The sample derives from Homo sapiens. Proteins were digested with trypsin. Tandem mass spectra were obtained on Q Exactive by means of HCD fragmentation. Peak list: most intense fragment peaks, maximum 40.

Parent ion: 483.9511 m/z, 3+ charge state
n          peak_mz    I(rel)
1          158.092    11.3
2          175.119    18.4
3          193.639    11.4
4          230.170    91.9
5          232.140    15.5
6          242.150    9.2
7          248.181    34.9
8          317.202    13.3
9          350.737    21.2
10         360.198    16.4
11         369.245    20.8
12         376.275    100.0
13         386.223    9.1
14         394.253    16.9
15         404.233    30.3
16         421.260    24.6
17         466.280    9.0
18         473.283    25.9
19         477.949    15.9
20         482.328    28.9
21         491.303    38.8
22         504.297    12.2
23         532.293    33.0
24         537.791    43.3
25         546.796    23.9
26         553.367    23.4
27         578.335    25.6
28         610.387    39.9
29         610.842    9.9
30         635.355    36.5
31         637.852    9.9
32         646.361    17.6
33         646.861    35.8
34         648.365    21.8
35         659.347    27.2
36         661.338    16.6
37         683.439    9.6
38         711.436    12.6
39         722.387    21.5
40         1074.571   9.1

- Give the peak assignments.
  b1^2 193.639 | intact tag 230.170 | int. LAG 242.150 | y1 376.275 | precursor-H2O^3 477.949 | b2-NH3 482.328 | y2 491.303 | b9^2 537.791 | b3-NH3 553.367 | y3 578.335 | b4-NH3 610.387 | y4 635.355 | b5-NH3 711.436 | y5 722.387 | b9 1074.571

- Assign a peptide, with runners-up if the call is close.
  [+229.1629]-RLAGTSGSDK[+229.1629] (confidence 0.99)